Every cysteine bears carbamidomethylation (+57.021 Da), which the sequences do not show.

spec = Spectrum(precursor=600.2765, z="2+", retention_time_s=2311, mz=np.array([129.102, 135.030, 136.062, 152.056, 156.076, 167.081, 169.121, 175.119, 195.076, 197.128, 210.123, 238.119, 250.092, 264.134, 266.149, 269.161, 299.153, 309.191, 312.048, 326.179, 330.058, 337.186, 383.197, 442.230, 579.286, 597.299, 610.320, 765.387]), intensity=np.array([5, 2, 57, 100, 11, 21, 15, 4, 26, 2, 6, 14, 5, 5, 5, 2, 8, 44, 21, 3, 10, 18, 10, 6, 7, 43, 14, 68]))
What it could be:
1. AS[Phospho]PVPAPSSGLH (prob. 0.99)
Bonds covered: 5 of 11
From protein: NHS-like protein 3 (NHSL3, Q9P206)
Precursor neutral mass: 1198.538 Da
Marked peaks:
156.076,y1+ +H
269.161,y2+ +L
326.179,y3+ +G
597.299,y6+ +PSS
299.153,y6++
765.387,y8+ +PA
383.197,y8++
579.286,y6-H2O+
238.119,b3-H3PO4+
337.186,b4-H3PO4+
266.149,internal-PAP
442.230,internal-PSSGL

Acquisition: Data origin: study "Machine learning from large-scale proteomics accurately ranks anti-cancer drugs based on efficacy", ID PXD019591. This sample is of Homo sapiens origin. The sample: material: cancer cell line. The protein sample was treated with trypsin for digestion. The spectra were recorded on Q Exactive Plus.